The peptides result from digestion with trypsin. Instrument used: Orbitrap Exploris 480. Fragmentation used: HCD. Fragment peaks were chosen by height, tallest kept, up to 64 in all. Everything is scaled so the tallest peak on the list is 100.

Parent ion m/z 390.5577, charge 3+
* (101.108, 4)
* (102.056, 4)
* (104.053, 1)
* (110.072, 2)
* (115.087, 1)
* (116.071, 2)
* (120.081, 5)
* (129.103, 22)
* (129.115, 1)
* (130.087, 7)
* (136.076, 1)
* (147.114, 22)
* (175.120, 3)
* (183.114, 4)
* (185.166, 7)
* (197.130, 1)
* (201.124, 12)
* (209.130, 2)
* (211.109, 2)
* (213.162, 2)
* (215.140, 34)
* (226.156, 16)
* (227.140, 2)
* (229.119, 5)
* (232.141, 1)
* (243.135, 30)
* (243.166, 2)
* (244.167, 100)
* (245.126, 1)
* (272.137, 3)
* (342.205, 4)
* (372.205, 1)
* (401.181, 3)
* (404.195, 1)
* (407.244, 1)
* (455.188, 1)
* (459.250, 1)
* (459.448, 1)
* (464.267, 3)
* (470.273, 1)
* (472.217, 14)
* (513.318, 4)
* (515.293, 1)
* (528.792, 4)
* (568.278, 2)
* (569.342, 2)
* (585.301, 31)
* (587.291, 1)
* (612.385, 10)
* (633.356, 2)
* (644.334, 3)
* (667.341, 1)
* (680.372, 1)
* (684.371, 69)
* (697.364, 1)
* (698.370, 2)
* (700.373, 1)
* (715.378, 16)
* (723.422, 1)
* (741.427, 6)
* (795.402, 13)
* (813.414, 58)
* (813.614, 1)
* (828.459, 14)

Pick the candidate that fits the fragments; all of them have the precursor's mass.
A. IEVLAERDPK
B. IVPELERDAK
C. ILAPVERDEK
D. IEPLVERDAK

The answer is A. Matching the b and y ions to the spectrum gives 10 for A, 3 for B, 2 for C and 4 for D.

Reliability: 0.99
Ion assignments:
mz,ion
101.108,Imm-K
102.056,Imm-E
129.103,y1-H2O
129.115,Imm-R
130.087,y1-NH3
147.114,y1
185.166,int. VL-CO
201.124,int. EV-CO
211.109,int. EV-H2O
213.162,int. VL
215.140,a2
226.156,y2-H2O
227.140,y2-NH3
229.119,int. EV
243.135,b2
244.167,y2
272.137,int. RD
342.205,b3
401.181,int. ERD
464.267,y8++
470.273,int. LAER
472.217,int. AERD
515.293,y4
528.792,y9++
644.334,y5
697.364,y6-H2O
715.378,y6
828.459,y7